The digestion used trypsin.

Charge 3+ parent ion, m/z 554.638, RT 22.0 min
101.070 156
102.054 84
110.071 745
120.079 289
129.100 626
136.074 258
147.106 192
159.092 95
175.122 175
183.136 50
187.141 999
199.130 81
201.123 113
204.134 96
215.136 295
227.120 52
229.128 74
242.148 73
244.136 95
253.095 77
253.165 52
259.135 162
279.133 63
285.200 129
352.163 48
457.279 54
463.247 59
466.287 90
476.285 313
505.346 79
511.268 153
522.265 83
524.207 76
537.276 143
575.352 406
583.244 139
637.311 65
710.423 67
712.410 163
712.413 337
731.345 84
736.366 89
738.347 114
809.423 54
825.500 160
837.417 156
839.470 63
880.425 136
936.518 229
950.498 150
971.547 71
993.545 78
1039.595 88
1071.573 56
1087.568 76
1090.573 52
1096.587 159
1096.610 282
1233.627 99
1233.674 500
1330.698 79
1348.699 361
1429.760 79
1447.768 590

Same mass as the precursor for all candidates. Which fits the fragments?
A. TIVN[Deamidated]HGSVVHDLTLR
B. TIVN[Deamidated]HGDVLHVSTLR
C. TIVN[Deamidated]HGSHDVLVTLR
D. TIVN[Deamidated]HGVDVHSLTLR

B, that is, TIVN[Deamidated]HGDVLHVSTLR.

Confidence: fairly high, 95%
Ions assigned: 175.122 y1 | 476.285 y4 | 575.352 y5 | 712.410 y6 | 825.500 y7 | 1039.595 y9 | 1096.610 y10 | 1233.674 y11 | 1348.699 y12 | 1447.768 y13 | 215.136 b2 | 738.347 b7 | 837.417 b8 | 950.498 b9 | 1087.568 b10 | 1330.698 y12-H2O | 1429.760 y13-H2O | 187.141 a2 | 809.423 a8 | 253.095 internal N[Deamidated]H | 352.163 internal VN[Deamidated]H | 110.071 immonium H